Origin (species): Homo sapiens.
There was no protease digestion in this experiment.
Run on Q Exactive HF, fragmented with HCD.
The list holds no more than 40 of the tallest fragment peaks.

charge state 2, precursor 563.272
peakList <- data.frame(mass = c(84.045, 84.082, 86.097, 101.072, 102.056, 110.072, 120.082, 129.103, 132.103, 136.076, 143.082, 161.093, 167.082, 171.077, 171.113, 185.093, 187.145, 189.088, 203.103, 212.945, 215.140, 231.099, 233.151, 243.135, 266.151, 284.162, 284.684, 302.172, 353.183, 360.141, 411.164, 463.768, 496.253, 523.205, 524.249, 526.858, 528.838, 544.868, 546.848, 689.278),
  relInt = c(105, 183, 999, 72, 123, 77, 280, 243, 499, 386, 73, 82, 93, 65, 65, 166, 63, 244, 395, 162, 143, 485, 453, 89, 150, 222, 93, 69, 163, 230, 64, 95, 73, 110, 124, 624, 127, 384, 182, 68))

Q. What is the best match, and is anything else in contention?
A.
  TEEYPSVSTL (prob. 99%)

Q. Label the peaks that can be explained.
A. {"84.045": "imm. E-18", "86.097": "imm. L/I", "102.056": "imm. E", "132.103": "y1", "136.076": "imm. Y", "161.093": "internal-ST-28", "167.082": "internal-PS-18", "171.077": "internal-ST-18", "185.093": "internal-PS", "189.088": "internal-ST", "203.103": "a2", "215.140": "y2-18", "231.099": "b2", "233.151": "y2", "266.151": "internal-PSV-18", "284.162": "internal-PSV", "302.172": "y3-18", "360.141": "b3", "523.205": "b4", "689.278": "b6-18"}

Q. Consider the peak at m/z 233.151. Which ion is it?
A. At m/z 233.151 the ion is y2, which denotes the last 2 residues (TL), charge 1+.

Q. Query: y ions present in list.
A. y1 and y2.

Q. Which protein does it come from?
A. Zinc finger and BTB domain-containing protein 11 (ZBTB11, O95625), residues 1002 to 1011.

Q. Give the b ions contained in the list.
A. b2, b3 and b4.